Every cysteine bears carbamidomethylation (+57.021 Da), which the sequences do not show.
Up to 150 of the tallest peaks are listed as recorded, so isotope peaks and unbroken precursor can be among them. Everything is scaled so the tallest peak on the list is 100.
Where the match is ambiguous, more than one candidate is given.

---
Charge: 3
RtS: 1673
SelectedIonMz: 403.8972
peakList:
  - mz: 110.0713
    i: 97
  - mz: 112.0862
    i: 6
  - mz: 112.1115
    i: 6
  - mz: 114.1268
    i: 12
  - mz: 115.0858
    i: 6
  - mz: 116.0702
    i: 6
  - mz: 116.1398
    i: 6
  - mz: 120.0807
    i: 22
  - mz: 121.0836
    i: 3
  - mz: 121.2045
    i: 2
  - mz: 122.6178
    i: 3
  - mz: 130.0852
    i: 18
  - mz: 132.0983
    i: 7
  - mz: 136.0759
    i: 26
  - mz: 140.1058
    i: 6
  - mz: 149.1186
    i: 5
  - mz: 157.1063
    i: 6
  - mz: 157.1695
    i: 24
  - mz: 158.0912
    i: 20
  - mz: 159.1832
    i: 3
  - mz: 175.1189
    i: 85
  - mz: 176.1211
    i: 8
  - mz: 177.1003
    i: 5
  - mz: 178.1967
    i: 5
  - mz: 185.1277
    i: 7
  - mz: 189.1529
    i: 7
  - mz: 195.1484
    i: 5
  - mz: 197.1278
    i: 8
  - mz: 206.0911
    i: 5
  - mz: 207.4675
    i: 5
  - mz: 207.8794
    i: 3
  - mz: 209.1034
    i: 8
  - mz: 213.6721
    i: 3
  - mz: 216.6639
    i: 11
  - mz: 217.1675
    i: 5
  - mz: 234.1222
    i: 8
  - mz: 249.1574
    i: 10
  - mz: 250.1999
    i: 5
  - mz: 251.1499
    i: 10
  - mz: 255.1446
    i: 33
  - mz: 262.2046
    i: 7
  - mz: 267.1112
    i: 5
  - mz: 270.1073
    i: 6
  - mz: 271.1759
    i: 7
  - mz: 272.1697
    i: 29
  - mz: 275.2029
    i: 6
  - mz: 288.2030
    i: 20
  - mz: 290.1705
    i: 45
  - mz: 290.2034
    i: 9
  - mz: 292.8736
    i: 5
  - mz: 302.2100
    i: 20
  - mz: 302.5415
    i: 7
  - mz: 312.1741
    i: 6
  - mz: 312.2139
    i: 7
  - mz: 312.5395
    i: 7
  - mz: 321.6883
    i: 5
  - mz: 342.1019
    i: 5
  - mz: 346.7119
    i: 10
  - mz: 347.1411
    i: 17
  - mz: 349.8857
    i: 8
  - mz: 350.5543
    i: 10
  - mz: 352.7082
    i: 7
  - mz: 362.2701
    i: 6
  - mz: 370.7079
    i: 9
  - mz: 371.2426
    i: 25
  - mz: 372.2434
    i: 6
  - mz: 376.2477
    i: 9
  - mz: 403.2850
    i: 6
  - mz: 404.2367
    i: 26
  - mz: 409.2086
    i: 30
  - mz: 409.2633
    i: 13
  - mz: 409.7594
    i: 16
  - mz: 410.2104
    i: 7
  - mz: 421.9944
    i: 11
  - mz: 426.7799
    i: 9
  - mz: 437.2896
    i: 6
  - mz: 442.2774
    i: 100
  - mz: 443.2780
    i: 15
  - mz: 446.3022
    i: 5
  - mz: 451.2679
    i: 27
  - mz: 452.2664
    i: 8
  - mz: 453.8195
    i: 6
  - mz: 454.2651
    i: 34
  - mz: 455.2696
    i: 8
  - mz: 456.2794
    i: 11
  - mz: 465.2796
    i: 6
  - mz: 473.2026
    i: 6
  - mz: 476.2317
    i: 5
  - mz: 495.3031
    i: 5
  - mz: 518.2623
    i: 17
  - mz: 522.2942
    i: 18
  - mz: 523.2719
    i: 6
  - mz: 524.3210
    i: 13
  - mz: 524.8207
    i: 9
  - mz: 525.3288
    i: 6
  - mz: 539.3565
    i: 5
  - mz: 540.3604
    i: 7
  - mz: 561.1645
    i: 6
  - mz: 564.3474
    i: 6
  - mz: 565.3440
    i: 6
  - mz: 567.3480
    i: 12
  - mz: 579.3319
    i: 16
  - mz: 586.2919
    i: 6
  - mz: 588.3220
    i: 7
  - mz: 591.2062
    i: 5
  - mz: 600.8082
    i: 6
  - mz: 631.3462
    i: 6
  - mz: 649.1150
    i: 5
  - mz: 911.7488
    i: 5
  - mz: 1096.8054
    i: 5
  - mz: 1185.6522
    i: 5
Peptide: (me2)-K(me2)M(ox)ADLHAVPR (0.90)
Modified residues: dimethylation on the N-terminus, dimethylation on K1 and oxidation on M2; Molecular formula: C53H92N16O14S; Precursor mass error: -0.2 ppm; Explained intensity: 46%; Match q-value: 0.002; Protein match: Dihydropyrimidinase-related protein 3 (Dpysl3, Q62188); Residues: 487-496; Protein's organism: Mus musculus; Measured neutral mass: 1208.670 Da; Stretches of unproven order: K1-D4
Peak identities:
* 110.0713 = Imm-H
* 112.0862 = Imm-R-NH3
* 157.1063 = y1-H2O
* 157.1695 = a1
* 158.0912 = y1-NH3
* 175.1189 = y1
* 176.1211 = y1 M+1
* 197.1278 = internal-VP
* 209.1034 = internal-HA
* 251.1499 = internal-LH
* 255.1446 = y2-NH3
* 272.1697 = y2
* 290.1705 = y5++
* 346.7119 = y6++
* 371.2426 = y3
* 372.2434 = y3 M+1
* 442.2774 = y4
* 443.2780 = y4 M+1
* 454.2651 = b4-CH4SO
* 455.2696 = b4-CH4SO M+1
* 518.2623 = b4
* 567.3480 = b5-CH4SO
* 579.3319 = y5
* 631.3462 = b5

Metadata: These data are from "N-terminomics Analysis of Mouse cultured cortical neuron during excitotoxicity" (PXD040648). Biological source: Mus musculus. Sample conditions: strain: C57BL/6; material: primary cortical neurons (embryonic, 7 days in vitro); medium: neurobasal medium with B27; extract: N-terminal peptide enrichment (TAILS); fraction: fraction 2. enzyme=trypsin. Instrument = LTQ Orbitrap; fragmentation = HCD.